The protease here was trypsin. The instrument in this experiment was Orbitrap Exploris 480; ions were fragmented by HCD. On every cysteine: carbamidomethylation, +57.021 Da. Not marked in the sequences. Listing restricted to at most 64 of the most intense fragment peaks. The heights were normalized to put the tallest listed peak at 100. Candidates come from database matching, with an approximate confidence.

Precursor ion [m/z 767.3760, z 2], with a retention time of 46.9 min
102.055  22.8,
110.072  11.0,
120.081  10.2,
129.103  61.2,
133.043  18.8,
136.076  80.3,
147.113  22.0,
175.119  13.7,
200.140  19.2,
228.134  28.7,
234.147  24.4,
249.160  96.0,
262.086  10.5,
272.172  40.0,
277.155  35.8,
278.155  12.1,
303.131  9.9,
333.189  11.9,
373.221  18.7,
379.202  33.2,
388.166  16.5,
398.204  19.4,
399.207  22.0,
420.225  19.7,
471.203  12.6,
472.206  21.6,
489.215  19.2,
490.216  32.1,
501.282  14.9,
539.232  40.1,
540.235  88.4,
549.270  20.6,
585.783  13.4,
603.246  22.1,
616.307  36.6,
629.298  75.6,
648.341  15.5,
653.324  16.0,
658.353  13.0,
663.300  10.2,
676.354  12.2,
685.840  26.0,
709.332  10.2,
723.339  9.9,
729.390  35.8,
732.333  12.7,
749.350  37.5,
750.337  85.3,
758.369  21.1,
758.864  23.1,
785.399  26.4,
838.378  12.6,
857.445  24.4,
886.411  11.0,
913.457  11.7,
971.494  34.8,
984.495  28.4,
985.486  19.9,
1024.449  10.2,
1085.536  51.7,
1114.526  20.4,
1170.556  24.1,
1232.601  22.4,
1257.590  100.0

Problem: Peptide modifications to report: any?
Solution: Negative.

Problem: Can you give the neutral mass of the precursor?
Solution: The m/z less the proton mass (1.00728), all multiplied by 2, is 1532.737 Da.

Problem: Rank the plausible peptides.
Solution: YLSGEAQHVEWSK (confident, 99%)

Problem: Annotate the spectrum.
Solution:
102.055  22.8 imm E,
110.072  11.0 imm H,
120.081  10.2 none,
129.103  61.2 y1-H2O,
133.043  18.8 none,
136.076  80.3 imm Y,
147.113  22.0 y1,
175.119  13.7 none,
200.140  19.2 none,
228.134  28.7 none,
234.147  24.4 y2,
249.160  96.0 a2,
262.086  10.5 none,
272.172  40.0 none,
277.155  35.8 b2,
278.155  12.1 none,
303.131  9.9 none,
333.189  11.9 none,
373.221  18.7 none,
379.202  33.2 none,
388.166  16.5 none,
398.204  19.4 none,
399.207  22.0 none,
420.225  19.7 y3,
471.203  12.6 none,
472.206  21.6 none,
489.215  19.2 none,
490.216  32.1 none,
501.282  14.9 none,
539.232  40.1 none,
540.235  88.4 none,
549.270  20.6 y4,
585.783  13.4 y10++,
603.246  22.1 none,
616.307  36.6 none,
629.298  75.6 y11++,
648.341  15.5 y5,
653.324  16.0 none,
658.353  13.0 none,
663.300  10.2 none,
676.354  12.2 none,
685.840  26.0 y12++,
709.332  10.2 none,
723.339  9.9 none,
729.390  35.8 none,
732.333  12.7 b7-NH3,
749.350  37.5 b7,
750.337  85.3 none,
758.369  21.1 precursor-H2O++,
758.864  23.1 precursor-NH3++,
785.399  26.4 y6,
838.378  12.6 none,
857.445  24.4 none,
886.411  11.0 b8,
913.457  11.7 y7,
971.494  34.8 none,
984.495  28.4 y8,
985.486  19.9 b9,
1024.449  10.2 none,
1085.536  51.7 none,
1114.526  20.4 b10,
1170.556  24.1 y10,
1232.601  22.4 none,
1257.590  100.0 y11

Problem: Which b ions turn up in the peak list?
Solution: b2, b7, b8, b9 and b10.

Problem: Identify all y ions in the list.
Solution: y1, y2, y3, y4, y5, y6, y7, y8, y10, y11 and y12.